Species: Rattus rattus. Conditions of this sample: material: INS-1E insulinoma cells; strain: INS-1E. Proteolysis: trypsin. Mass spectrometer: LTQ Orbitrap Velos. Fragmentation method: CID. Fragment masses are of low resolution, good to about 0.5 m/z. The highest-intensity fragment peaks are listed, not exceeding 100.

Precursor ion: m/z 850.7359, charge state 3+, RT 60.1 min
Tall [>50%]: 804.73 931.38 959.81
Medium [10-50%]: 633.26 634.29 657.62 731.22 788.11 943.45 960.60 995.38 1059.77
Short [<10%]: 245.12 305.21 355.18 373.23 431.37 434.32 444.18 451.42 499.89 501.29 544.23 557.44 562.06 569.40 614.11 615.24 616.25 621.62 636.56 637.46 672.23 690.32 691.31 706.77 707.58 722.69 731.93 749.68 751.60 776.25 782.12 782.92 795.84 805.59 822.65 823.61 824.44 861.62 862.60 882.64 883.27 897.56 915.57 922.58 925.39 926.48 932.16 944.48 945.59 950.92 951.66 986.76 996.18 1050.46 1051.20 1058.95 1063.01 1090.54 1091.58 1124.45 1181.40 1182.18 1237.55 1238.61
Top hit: [+42.0106]-M[+15.9949]DEQAGPGVFFSNNHPGAGGAK[+304.2054]
Confidence: high, 99%
Mods: acetylation on the N-terminus, oxidation on M1 and an iTRAQ 8-plex tag on K22; Mass error: -2.1 ppm; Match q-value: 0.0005; Stretches of unproven order: D2-Q4, G8-V9, S12-H15, P16-A18, G19-A21
Ion assignments:
mz,ion
451.42,y_1
636.56,y_4
861.62,y_7
657.62,y_11^2
731.22,y_12^2
804.73,y_13^2
882.64,y_15^2
931.38,y_16^2
959.81,y_17^2
995.38,y_18^2
1181.40,y_21^2
788.11,y_21^3
633.26,b_5
690.32,b_6
943.45,b_9
1090.54,b_10
1237.55,b_11
544.23,b_4-H2O
615.24,b_5-H2O
672.23,b_6-H2O
616.25,b_5-H2O isotope
634.29,b_5 isotope
637.46,y_4 isotope
691.31,b_6 isotope
862.60,y_7 isotope
944.48,b_9 isotope
1091.58,b_10 isotope
1238.61,b_11 isotope